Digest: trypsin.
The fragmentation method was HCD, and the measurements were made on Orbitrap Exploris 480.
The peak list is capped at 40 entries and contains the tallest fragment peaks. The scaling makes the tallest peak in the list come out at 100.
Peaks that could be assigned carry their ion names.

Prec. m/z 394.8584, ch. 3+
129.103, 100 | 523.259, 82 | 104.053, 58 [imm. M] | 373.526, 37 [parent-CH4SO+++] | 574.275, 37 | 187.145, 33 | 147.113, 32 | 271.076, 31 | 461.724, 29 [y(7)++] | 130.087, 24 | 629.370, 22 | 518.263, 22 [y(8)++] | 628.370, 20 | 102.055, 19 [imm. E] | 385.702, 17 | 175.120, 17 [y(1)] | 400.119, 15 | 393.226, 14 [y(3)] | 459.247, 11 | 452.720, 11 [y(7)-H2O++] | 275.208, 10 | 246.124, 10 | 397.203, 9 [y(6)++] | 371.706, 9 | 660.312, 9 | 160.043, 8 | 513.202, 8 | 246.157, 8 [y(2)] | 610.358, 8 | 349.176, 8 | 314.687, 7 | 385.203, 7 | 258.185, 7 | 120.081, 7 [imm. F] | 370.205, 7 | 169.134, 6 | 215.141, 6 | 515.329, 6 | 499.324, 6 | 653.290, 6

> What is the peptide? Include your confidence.
M[Oxidation]LEREDFAR
Probability: 99%
Other contenders: none

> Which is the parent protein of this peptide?
Tyrosine--tRNA ligase (tyrS, A0A6N7IW01, Desulfofundulus thermobenzoicus), residues 150 to 158; number of other genes with the same peptide: 1.

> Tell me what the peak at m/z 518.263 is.
m/z 518.263 is due to y(8)++, that is, the last 8 residues (LEREDFAR), charge 2+.

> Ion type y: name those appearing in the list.
y1, y2, y3, y6, y7 and y8.

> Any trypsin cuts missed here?
Yes: after R4 (1 in all).